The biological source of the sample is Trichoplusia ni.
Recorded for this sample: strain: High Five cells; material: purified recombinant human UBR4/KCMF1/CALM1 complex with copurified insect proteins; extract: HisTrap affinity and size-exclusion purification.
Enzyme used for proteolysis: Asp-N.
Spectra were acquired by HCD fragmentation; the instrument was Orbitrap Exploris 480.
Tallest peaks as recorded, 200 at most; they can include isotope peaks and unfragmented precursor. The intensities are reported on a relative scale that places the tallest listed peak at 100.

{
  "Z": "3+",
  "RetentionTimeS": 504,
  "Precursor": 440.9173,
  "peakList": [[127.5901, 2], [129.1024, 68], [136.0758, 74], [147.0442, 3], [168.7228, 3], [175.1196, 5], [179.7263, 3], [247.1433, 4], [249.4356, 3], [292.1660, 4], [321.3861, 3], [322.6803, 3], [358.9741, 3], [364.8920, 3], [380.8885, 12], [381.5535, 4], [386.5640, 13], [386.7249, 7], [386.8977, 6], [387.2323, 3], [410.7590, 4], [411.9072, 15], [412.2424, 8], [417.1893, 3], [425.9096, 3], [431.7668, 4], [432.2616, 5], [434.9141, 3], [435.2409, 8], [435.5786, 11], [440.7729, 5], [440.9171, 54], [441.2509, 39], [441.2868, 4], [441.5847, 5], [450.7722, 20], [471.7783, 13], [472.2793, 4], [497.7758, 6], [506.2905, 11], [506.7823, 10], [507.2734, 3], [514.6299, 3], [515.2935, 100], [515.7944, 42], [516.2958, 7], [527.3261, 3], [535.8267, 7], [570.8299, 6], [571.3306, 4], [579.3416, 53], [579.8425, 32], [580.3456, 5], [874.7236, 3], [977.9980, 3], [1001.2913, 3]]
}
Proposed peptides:
  YKEKKERPRS (confidence 0.99)
Modified residues: none
Chemical formula: C57H97N19O17
Calculated monoisotopic mass: 1319.7310 Da
From protein: Small ribosomal subunit protein uS12 (LOC113494599, A0A7E5VKI7)
Protein's organism: Trichoplusia ni
Observed mass: 1319.730 Da
Termini: one end was not made by the enzyme
Peak assignments:
y5²⁺: 322.6803
y6²⁺ +K: 386.7249
y7²⁺ +K: 450.7722
y8²⁺ +E: 515.2935
y9²⁺ +K: 579.3416
y9³⁺: 386.5640
b2 +YK: 292.1660
y8-H2O²⁺: 506.2905
y8-NH3²⁺: 506.7823
y9-NH3²⁺: 570.8299
precursor-H2O³⁺: 434.9141
precursor-NH3³⁺: 435.2409
precursor³⁺: 440.9171
immonium Y: 136.0758
y9³⁺ 13C: 386.8977
y9³⁺ 13C2: 387.2323
precursor-NH3³⁺ 13C: 435.5786
precursor³⁺ 13C: 441.2509
precursor³⁺ 13C2: 441.5847
y8²⁺ 13C: 515.7944
y8²⁺ 13C2: 516.2958
y9-NH3²⁺ 13C: 571.3306
y9²⁺ 13C: 579.8425
y9²⁺ 13C2: 580.3456